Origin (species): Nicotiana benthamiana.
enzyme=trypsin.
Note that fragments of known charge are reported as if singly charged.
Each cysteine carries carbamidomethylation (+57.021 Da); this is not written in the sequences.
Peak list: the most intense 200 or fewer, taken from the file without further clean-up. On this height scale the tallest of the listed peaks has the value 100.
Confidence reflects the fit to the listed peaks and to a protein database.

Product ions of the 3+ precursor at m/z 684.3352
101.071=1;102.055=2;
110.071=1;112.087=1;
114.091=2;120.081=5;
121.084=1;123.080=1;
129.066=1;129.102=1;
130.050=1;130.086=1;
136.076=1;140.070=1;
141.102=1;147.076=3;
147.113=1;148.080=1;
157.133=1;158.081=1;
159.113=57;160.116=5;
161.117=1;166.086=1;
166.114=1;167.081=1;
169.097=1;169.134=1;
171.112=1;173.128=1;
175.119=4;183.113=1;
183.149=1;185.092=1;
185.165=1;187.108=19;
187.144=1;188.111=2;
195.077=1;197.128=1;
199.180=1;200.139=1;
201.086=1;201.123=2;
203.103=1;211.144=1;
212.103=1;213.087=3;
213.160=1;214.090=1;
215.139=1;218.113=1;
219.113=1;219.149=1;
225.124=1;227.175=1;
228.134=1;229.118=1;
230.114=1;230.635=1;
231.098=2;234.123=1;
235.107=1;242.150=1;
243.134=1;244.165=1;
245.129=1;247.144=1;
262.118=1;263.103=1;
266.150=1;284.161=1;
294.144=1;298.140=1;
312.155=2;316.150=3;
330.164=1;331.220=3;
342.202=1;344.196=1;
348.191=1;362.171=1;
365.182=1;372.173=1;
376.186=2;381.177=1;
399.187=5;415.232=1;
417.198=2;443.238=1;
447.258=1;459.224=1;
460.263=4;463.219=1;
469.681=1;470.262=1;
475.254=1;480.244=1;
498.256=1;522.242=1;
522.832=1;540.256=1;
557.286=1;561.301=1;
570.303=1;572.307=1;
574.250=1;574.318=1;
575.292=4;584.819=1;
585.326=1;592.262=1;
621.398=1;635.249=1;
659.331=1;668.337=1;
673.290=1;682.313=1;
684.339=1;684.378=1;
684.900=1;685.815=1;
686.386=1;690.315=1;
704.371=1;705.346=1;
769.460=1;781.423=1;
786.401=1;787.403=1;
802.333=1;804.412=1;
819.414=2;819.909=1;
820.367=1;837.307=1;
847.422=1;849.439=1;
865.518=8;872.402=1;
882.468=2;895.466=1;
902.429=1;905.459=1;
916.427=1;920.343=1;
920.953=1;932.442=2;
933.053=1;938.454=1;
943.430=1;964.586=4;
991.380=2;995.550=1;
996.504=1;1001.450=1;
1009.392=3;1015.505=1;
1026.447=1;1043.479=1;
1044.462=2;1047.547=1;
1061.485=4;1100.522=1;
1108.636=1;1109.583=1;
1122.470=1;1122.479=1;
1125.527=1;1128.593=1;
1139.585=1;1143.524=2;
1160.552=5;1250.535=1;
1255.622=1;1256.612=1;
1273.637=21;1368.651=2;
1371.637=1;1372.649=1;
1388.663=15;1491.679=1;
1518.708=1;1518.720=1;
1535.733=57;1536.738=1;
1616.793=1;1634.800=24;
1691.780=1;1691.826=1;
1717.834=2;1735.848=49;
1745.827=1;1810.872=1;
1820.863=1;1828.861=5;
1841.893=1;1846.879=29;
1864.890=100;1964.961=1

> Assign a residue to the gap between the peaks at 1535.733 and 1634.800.
The match is valine (V): gap 99.067, residue mass 99.068.

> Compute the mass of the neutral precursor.
A neutral mass of 2049.984 Da follows from (m/z − 1.00728) × 3.

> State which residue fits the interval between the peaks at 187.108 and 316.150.
The spacing of 129.042 matches glutamate (E), whose residue mass is 129.043.

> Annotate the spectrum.
y1 +R (175.119), y2 +R (331.220), y2++ (166.114), y3 +E (460.263), y3++ (230.635), y4 +D (575.292), y5 +D (690.315), y7 +LE (932.442), y8 +E (1061.485), y9 +V (1160.552), y10 +L (1273.637), y11 +D (1388.663), y12 +F (1535.733), y13 +V (1634.800), y14 +T (1735.848), y15 +E (1864.890), b2 +SV (187.108), b3 +E (316.150), b4 +T (417.198), y3-NH3 (443.238), y5-NH3 (673.290), y6-NH3 (802.333), y8-H2O (1043.479), y8-NH3 (1044.462), y8-H2O++ (522.242), y9-NH3 (1143.524), y10-H2O (1255.622), y10-NH3 (1256.612), y11-NH3 (1371.637), y12-NH3 (1518.708), y13-H2O (1616.793), y14-H2O (1717.834), y15-H2O (1846.879), b2-H2O (169.097), b3-H2O (298.140), b4-H2O (399.187), b5-H2O (498.256), a2 (159.113), precursor+++ (684.339), int(TV-CO) (173.128), int(TV-H2O) (183.113), int(LV-CO) (185.165), int(TV) (201.123), int(ET-CO) (203.103), int(ET-H2O) (213.087), int(LV) (213.160), int(EL-CO) (215.139), int(VF-CO) (219.149), int(EL-H2O) (225.124), int(VE) (229.118), int(ET) (231.098), int(FD-CO) (235.107), int(EL) (243.134), int(VF) (247.144), int(FD) (263.103), int(VET-H2O) (312.155), int(VET) (330.164), int(LVE) (342.202), int(TVF) (348.191), int(VFD) (362.171), int(ELE) (372.173), int(FDL) (376.186), int(TVFD) (463.219), int(VFDL) (475.254), imm E (102.055), imm R-NH3 (112.087), imm F (120.081), imm F M+1 (121.084), a2 M+1 (160.116), a2 M+2 (161.117), b2 M+1 (188.111), int(ET-H2O) M+1 (214.090), y11-NH3 M+1 (1372.649), y12 M+1 (1536.738)

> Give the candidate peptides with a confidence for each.
- SVETVFDLVELEDDERR, confident, 99%